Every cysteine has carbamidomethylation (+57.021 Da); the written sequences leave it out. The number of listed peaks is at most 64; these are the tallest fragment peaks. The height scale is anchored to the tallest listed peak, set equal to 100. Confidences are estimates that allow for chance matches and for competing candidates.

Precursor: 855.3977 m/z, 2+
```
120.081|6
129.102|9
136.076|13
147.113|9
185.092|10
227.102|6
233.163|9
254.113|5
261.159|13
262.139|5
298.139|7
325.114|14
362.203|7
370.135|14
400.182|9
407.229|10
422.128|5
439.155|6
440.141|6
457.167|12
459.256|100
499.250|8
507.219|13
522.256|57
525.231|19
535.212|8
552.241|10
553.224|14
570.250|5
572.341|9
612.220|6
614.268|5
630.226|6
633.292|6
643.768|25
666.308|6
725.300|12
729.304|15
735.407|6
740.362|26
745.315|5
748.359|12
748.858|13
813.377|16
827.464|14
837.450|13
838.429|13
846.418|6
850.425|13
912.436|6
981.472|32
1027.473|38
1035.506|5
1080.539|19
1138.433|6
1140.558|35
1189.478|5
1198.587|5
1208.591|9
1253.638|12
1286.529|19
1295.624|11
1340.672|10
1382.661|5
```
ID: DDPSSQVMDYIPSQK 0.90
Mods: none
Molecular formula: C72H112N18O28S
Theoretical neutral mass: 1708.7614 Da
Precursor mass error: +11.4 ppm
Intensity explained: 37%
Backbone bonds with an ion: 12 of 14
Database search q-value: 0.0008
Order not fixed by the main ion series: S13-Q14
Fragment matches:
```
120.081|6 ?
129.102|9 y1-18
136.076|13 imm(Y)
147.113|9 y1
185.092|10 ?
227.102|6 ?
233.163|9 ?
254.113|5 ?
261.159|13 ?
262.139|5 ?
298.139|7 ?
325.114|14 ?
362.203|7 y3
370.135|14 ?
400.182|9 int PSSQ
407.229|10 ?
422.128|5 ?
439.155|6 ?
440.141|6 ?
457.167|12 ?
459.256|100 y4
499.250|8 int PSSQV
507.219|13 ?
522.256|57 ?
525.231|19 ?
535.212|8 ?
552.241|10 ?
553.224|14 ?
570.250|5 ?
572.341|9 y5
612.220|6 b6-18
614.268|5 ?
630.226|6 ?
633.292|6 ?
643.768|25 ?
666.308|6 ?
725.300|12 ?
729.304|15 b7
735.407|6 y6
740.362|26 y13^2
745.315|5 ?
748.359|12 ?
748.858|13 ?
813.377|16 ?
827.464|14 ?
837.450|13 ?
838.429|13 ?
846.418|6 ?
850.425|13 y7
912.436|6 ?
981.472|32 y8
1027.473|38 ?
1035.506|5 ?
1080.539|19 y9
1138.433|6 b10
1140.558|35 ?
1189.478|5 ?
1198.587|5 ?
1208.591|9 y10
1253.638|12 ?
1286.529|19 ?
1295.624|11 y11
1340.672|10 ?
1382.661|5 y12
```

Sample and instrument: Digestion enzyme: trypsin. Spectra from Orbitrap Exploris 480, fragmentation method HCD.